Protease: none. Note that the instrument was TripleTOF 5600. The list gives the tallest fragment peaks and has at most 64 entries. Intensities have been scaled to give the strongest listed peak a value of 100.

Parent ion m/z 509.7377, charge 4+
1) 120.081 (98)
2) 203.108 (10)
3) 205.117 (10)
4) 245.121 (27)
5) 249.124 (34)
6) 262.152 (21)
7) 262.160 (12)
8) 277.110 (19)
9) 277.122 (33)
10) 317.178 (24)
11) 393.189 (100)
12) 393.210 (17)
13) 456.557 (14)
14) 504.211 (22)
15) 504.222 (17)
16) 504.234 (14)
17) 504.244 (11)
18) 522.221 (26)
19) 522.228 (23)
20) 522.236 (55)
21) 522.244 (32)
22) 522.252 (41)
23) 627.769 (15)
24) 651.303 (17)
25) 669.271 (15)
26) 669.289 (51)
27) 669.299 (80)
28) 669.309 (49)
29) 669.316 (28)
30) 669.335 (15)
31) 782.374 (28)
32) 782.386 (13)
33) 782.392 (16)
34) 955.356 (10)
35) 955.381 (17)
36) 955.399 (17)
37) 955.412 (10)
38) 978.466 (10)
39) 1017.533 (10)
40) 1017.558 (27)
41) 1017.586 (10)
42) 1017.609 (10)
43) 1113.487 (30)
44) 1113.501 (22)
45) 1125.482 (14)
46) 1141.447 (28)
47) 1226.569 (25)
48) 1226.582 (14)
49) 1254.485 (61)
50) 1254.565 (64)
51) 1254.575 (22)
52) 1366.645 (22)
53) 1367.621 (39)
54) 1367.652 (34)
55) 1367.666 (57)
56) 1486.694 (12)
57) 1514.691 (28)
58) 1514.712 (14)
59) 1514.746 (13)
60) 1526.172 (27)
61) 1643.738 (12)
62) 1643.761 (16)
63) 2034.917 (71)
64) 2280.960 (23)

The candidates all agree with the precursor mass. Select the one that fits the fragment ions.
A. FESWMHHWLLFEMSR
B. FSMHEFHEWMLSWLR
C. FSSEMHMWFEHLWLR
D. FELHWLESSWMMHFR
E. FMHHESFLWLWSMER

Selected: A, FESWMHHWLLFEMSR.

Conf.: confident
Ion assignments:
* 262.152 = y2
* 393.189 = y3
* 522.236 = y4
* 669.299 = y5
* 782.386 = y6
* 1486.694 = y11
* 277.122 = b2
* 955.381 = b7
* 1141.447 = b8
* 1254.565 = b9
* 627.769 = b9^2
* 1367.621 = b10
* 456.557 = b10^3
* 1514.712 = b11
* 1643.738 = b12
* 245.121 = y2-NH3
* 504.222 = y4-H2O
* 651.303 = y5-H2O
* 669.335 = y10-H2O^2
* 249.124 = a2
* 120.081 = imm. F